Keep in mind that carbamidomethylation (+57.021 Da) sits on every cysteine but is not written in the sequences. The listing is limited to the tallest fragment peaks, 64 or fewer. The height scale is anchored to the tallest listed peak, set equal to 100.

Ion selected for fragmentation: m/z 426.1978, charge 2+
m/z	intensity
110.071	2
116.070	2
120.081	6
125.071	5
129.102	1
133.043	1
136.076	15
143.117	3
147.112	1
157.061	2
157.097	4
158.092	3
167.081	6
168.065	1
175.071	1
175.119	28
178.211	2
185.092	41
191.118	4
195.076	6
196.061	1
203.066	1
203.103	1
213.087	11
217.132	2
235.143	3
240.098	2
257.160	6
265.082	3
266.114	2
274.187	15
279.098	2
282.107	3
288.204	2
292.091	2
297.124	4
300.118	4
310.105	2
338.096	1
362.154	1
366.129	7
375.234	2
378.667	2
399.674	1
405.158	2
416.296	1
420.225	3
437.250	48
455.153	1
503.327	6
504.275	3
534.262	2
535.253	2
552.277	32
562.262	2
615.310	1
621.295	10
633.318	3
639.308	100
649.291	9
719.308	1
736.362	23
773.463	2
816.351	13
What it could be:
#1 DPSDYVR - 99%
Mods: none
Precursor error: -1.2 ppm
Share of listed intensity explained: 76%
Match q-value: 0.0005
Order not shown by the fragments: none
Peak labels: 136.076 immonium Y; 158.092 y1-NH3; 175.071 int SD-CO; 175.119 y1; 185.092 a2; 195.076 b2-H2O; 203.066 int SD; 213.087 b2; 257.160 y2-NH3; 274.187 y2; 279.098 int DY; 282.107 b3-H2O; 300.118 b3; 366.129 int SDY; 420.225 y3-NH3; 437.250 y3; 534.262 y4-H2O; 535.253 y4-NH3; 552.277 y4; 621.295 y5-H2O; 639.308 y5; 736.362 y6

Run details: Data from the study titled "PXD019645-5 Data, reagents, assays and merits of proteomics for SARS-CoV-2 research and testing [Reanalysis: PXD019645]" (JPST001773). Protein cleavage by trypsin. The instrument in this experiment was Orbitrap Fusion Lumos.